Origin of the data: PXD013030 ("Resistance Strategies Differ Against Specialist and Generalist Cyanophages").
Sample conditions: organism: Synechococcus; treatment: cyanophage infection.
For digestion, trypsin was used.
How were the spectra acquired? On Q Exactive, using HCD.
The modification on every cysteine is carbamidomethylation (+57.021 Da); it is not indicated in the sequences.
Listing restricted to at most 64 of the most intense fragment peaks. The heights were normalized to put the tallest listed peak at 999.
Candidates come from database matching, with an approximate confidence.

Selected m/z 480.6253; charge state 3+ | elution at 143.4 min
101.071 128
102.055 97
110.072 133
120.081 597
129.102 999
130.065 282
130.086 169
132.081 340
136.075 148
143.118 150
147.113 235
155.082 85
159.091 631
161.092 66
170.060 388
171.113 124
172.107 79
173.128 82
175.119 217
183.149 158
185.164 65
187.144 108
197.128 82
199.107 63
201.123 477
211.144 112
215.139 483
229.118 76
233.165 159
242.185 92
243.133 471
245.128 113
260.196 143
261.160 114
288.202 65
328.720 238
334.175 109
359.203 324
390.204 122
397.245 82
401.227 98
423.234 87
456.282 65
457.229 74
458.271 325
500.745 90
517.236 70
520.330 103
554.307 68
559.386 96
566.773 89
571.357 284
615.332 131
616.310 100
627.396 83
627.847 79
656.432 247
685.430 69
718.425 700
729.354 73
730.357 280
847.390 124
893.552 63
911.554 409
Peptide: WTLKPGTPTVVLK
Est. probability: 99%
Formula: C69H114N16O17 | Calculated monoisotopic mass: 1438.8548 Da | Precursor mass error: -0.5 ppm | Intensity explained: 29% | Bonds covered: 7 of 12 | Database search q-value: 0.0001 | Neutral mass: 1438.854 Da
Fragment annotation:
129.102  y1-H2O
130.086  y1-NH3
147.113  y1
159.091  immonium W
242.185  y2-H2O
260.196  y2
328.720  y6^2
456.282  y9^2
520.330  y10^2
559.386  y5
627.396  y12^2
656.432  y6
893.552  y9-H2O
911.554  y9